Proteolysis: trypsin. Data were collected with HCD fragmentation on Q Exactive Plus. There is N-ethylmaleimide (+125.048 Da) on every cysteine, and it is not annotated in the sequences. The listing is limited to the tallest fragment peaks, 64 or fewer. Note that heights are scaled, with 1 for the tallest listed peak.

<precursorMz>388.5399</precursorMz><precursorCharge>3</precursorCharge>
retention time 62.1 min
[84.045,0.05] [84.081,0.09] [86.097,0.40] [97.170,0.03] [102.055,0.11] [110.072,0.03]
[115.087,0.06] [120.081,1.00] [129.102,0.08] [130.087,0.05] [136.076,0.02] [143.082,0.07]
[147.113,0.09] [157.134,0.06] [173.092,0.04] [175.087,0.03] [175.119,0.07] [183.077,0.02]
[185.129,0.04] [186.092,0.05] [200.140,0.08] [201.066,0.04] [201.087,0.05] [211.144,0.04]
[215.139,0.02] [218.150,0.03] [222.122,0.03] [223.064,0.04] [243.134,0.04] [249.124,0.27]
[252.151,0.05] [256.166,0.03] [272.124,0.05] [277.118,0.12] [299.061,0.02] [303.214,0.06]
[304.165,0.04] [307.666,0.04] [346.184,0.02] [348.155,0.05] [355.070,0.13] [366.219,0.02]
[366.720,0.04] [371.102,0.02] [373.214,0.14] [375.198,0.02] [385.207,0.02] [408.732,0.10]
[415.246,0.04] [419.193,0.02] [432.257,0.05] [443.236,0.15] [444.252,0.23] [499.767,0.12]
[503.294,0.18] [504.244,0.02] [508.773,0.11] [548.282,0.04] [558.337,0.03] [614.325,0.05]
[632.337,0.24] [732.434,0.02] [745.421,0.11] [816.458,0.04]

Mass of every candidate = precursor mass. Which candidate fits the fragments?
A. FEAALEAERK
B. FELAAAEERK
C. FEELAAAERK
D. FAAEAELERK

Answer: A
The b and y ion matches total 15 for A, 7 for B, 8 for C and 7 for D.

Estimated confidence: confident, 99%
Ions assigned:
84.045: immonium E-H2O
84.081: immonium K-NH3
86.097: immonium L/I
102.055: immonium E
115.087: int. AA-CO
120.081: immonium F
129.102: y1-H2O
130.087: y1-NH3
143.082: int. AA
147.113: y1
157.134: int. AL-CO
173.092: int. EA-CO
183.077: int. EA-H2O
185.129: int. AL
201.087: int. EA
215.139: int. LE-CO
243.134: int. LE
249.124: a2
252.151: y4^2+
256.166: int. AAL
272.124: int. EAA
277.118: b2
303.214: y2
307.666: y5-H2O^2+
348.155: b3
373.214: y6^2+
385.207: int. EAAL
408.732: y7^2+
419.193: b4
432.257: y3
444.252: y8^2+
499.767: y9-H2O^2+
503.294: y4
508.773: y9^2+
614.325: y5-H2O
632.337: y5
745.421: y6
816.458: y7